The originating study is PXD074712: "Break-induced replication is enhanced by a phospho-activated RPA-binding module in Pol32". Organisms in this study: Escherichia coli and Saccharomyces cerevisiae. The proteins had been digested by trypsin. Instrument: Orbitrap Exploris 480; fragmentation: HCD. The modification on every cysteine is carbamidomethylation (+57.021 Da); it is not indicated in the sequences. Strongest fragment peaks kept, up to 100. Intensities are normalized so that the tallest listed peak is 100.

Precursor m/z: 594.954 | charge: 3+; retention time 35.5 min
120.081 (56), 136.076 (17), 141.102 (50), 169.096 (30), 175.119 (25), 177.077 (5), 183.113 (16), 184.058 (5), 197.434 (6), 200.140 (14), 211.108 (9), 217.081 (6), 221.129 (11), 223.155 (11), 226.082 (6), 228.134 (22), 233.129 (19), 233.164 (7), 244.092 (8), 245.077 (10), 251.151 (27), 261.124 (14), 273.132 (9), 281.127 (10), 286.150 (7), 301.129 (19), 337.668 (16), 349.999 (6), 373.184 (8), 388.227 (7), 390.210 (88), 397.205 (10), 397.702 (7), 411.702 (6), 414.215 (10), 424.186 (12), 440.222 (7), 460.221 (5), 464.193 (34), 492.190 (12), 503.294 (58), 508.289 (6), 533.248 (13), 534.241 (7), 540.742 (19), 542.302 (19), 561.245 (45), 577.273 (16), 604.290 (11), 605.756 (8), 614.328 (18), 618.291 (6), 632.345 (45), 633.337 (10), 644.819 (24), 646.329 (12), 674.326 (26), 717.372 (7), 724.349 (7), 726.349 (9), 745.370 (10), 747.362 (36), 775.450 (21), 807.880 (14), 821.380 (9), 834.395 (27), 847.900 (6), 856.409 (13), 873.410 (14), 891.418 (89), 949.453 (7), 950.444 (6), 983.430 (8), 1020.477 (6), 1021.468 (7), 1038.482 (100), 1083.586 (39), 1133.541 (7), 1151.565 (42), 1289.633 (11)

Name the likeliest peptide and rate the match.
1) APYYHLFGSDELSQR	0.99

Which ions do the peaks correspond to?
mz,ion
175.119,y1
390.210,y3
503.294,y4
632.345,y5
747.362,y6
834.395,y7
891.418,y8
1038.482,y9
1151.565,y10
644.819,y11^2
726.349,y12^2
807.880,y13^2
856.409,y14^2
169.096,b2
745.370,b6
373.184,b6^2
949.453,b8
286.150,y2-NH3
614.328,y5-H2O
873.410,y8-H2O
1020.477,y9-H2O
1021.468,y9-NH3
1133.541,y10-H2O
847.900,y14-NH3^2
141.102,a2
717.372,a6
217.081,int(DE-CO)
223.155,int(HL-CO)
233.129,int(PY-CO)
245.077,int(DE)
251.151,int(HL)
261.124,int(PY)
273.132,int(YH-CO)
301.129,int(YH)
414.215,int(YHL)
424.186,int(PYY)
464.193,int(YYH)
561.245,int(PYYH)
577.273,int(YYHL)
674.326,int(PYYHL)
120.081,immonium F
136.076,immonium Y

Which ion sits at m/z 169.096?
At m/z 169.096 the ion is b2, which denotes the first 2 residues (AP), charge 1+.

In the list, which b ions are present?
b2, b6 and b8.

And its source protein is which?
NADH-quinone oxidoreductase subunit G (nuoG, Q8XCX2, Escherichia coli), residues 813 to 827.